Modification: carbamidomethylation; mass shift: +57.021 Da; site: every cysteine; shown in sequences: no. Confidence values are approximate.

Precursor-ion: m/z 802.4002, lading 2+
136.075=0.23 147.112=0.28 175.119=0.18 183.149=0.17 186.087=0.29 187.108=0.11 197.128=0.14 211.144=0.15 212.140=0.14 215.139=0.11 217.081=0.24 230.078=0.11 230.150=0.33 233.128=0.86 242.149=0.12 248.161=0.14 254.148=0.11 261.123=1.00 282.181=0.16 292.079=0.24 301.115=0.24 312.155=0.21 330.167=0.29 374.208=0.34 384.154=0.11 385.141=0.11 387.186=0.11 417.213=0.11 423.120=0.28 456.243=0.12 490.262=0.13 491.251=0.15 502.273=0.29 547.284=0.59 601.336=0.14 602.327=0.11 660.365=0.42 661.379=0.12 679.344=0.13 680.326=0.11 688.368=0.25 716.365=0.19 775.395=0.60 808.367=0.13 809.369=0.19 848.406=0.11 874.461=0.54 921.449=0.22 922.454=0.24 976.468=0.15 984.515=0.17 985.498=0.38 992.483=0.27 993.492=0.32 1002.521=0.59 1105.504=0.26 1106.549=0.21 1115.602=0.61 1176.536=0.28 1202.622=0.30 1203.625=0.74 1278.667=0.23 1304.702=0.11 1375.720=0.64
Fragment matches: 147.112 y1, 808.367 y7, 921.449 y8, 992.483 y9, 1202.622 y11, 186.087 b2, 301.115 b3, 384.154 b4-H2O, 922.454 y8 iso1, 993.492 y9 iso1
Putative peptide: ANDTPLALESTNTEK
Probability correct: 90%
Mods: none | Chemical formula: C66H110N18O28 | Monoisotopic mass: 1602.7737 Da | Mass error: +7.6 ppm | Intensity explained: 14% | From protein: E3 ubiquitin-protein ligase HUWE1 (HUWE1, A0A6J2EAX9) | Location: 1771-1785 | Protein's organism: Zalophus californianus | Order not shown by the fragments: A1-N2, P5-L6, E9-E14
Likely also present: TKPYIQVDIGGGQTK, 2+, precursor 802.94. Ions: 230.150 b2, 248.161 y2, 490.262 b4, 547.284 y6, 660.365 y7, 775.395 y8, 874.461 y9, 1002.521 y10, 1115.602 b10, 1278.667 y12, 1375.720 y13

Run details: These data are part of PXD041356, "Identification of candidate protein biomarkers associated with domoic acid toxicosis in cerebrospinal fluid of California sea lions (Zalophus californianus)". Species: Zalophus californianus. Proteomics of cerebrospinal fluid from stranded California sea lions to find candidate biomarkers of domoic acid toxicosis. Animals were grouped as acute toxicosis (n=8), chronic toxicosis (n=19) or no toxicosis (n=13), with 40 post-mortem CSF samples analysed label-free. The sample: material: cerebrospinal fluid; setting: stranded animals in rehabilitation, collected post-mortem. Proteolysis was carried out with trypsin. The instrument in this experiment was Orbitrap Fusion Lumos.